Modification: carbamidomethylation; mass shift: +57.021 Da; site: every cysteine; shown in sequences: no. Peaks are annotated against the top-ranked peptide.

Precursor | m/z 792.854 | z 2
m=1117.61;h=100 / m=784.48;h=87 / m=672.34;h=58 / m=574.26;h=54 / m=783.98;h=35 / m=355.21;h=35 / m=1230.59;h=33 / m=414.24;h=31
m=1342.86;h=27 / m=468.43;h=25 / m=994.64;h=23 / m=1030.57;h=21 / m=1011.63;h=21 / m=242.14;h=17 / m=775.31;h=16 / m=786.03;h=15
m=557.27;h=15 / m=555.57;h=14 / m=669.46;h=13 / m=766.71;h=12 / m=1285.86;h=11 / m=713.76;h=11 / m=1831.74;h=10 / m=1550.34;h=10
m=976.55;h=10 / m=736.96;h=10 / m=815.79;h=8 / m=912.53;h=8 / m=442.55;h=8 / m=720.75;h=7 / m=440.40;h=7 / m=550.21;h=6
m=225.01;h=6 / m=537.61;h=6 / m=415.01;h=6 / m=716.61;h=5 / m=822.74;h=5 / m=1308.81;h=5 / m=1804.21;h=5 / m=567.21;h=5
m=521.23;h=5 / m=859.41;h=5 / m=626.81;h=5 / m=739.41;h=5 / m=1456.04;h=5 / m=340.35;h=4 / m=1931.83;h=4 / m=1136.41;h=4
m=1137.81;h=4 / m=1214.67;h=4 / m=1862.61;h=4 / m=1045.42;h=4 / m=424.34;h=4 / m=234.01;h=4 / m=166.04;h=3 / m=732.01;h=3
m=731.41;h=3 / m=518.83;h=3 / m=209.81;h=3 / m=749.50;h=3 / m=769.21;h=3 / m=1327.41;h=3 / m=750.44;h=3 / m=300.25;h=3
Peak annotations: [(300.25, "y(3) +GSH"), (414.24, "y(5) +GG"), (574.26, "y(6) +C"), (1030.57, "y(10)"), (1117.61, "y(11) +S"), (1230.59, "y(12) +I"), (672.34, "y(13)++ +L"), (242.14, "b(2) +LQ"), (355.21, "b(3) +L"), (468.43, "b(4) +I"), (555.57, "b(5) +S"), (669.46, "b(6) +N"), (912.53, "b(8) +DQ"), (1011.63, "b(9) +V"), (1285.86, "b(12) +CGG"), (1342.86, "b(13) +G"), (557.27, "y(6)-NH3"), (537.61, "b(5)-H2O"), (766.71, "b(7)-H2O"), (994.64, "b(9)-NH3"), (440.40, "a(4)"), (783.98, "precursor-H2O++")]
Top hit: LQLISNDQVCGGGSH, very high
Share of listed intensity explained: 64%; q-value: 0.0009; Taxon: Desulfonema limicola; Residues whose order the peaks leave open: L1-Q2, D7-Q8, S14-H15

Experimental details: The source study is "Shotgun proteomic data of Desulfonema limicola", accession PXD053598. organism=Desulfonema limicola str. Jadebusen. Proteogenomic study of substrate-dependent catabolic and regulatory networks in the sulfate-reducing family Desulfobacteraceae. This dataset covers shotgun proteomes (soluble fraction) of Desulfonema limicola grown anaerobically with different organic substrates, here butyrate and a fatty acid mix, in biological replicates. The sample: strain: Jadebusen; material: cells; extract: whole-cell urea/thiourea lysate, tryptic in-solution digest (shotgun). The peptides result from digestion with trypsin. What were the spectra measured on? Bruker Daltonics amaZon series. Fragments were measured at unit resolution, so match them within 0.5 m/z.